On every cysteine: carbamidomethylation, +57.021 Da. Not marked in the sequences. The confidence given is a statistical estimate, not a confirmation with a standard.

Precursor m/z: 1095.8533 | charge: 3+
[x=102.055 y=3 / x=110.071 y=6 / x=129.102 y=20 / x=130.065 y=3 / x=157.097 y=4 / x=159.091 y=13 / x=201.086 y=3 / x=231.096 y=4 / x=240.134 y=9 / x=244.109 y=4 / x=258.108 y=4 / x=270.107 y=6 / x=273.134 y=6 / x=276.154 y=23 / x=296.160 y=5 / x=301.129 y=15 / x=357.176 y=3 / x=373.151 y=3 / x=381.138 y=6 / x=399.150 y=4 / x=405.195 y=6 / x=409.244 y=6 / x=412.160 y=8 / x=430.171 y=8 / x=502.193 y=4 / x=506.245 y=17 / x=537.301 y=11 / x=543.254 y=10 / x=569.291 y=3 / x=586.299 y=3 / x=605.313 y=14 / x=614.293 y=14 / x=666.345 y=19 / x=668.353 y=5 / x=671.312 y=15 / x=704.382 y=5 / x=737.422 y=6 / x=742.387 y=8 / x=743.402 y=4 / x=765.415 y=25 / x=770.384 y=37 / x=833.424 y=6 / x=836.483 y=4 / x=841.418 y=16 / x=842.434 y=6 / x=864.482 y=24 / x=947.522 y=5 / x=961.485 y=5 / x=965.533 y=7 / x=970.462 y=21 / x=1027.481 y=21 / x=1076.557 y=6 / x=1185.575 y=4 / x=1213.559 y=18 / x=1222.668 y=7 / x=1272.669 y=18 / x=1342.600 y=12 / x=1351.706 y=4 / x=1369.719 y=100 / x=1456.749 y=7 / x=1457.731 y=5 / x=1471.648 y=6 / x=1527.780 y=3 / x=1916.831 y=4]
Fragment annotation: 102.055: E immonium, 110.071: H immonium, 129.102: int GV-CO, 157.097: int GV, 159.091: W immonium, 201.086: int AE, 231.096: int TE, 244.109: int GW, 258.108: int QE, 273.134: a2, 276.154: y2, 296.160: int PPT, 301.129: b2, 357.176: int QEV, 373.151: int EGW, 405.195: y3, 409.244: int PPTL, 412.160: b3-H2O, 430.171: b3, 502.193: int EGWE, 506.245: y4, 537.301: int PPTLQ, 543.254: b4, 569.291: int PTLQE, 586.299: a5, 605.313: y5, 614.293: b5, 666.345: int PPTLQE, 671.312: b6, 704.382: y6, 742.387: a7, 770.384: b7, 833.424: y7, 841.418: b8, 961.485: y8, 970.462: b9, 1027.481: b10, 1213.559: b11, 1272.669: y11, 1342.600: b12, 1351.706: y12-H2O, 1369.719: y12, 1456.749: y13, 1471.648: b13, 1527.780: y14, 1916.831: b18
Candidates:
1. HYELAGVAEGWEEGTEASPPTLQEVVTEKE 99%
Error: +0.6 ppm | Share of listed intensity explained: 80% | Cleavages seen: 23 of 29 | Measured neutral mass: 3284.538 Da | Residues the ladder does not order: H1-Y2, G14-E16, P20-L22, K29-E30

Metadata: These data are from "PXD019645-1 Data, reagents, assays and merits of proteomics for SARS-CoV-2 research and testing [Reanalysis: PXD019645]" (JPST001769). Digested with trypsin. MS/MS acquired on Orbitrap Fusion Lumos.